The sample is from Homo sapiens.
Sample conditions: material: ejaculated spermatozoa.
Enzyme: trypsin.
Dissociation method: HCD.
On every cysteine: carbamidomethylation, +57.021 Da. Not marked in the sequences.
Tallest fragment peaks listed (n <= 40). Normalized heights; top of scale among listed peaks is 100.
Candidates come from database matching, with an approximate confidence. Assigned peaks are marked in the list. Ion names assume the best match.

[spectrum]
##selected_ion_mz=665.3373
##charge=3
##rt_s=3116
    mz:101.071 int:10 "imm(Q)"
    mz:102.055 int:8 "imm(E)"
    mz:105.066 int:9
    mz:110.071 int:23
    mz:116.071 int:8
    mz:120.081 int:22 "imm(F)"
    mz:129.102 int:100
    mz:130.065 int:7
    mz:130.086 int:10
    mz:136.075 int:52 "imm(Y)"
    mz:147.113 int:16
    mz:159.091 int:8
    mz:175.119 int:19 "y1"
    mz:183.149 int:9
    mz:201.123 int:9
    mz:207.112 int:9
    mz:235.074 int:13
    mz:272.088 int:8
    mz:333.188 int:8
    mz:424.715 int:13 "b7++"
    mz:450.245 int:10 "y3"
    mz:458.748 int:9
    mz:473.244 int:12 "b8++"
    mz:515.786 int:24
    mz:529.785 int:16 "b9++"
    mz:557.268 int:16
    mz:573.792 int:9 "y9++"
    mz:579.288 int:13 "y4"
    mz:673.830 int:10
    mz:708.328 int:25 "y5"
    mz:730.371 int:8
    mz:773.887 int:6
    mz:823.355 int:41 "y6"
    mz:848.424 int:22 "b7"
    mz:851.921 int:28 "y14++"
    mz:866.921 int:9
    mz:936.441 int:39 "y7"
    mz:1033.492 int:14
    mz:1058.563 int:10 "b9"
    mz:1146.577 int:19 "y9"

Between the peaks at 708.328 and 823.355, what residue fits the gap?
It works out to 115.027, which fits aspartate (D) (residue mass 115.027).

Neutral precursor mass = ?
The neutral mass is 1992.990 Da, from (m/z − 1.00728) × 3.

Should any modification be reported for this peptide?
Modifications to report: none.

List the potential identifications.
- YKLDRGDPILDEEFQR (very strong, 98%)

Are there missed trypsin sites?
2; cleavage was missed after K2 and R5.

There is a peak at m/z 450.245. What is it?
The peak at m/z 450.245 belongs to y3, i.e. the last 3 residues (FQR), charge 1+.

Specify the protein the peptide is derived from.
Cilia- and flagella-associated protein 221 (CFAP221, Q4G0U5), residues 406 to 421.

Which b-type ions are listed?
b7, b8 and b9.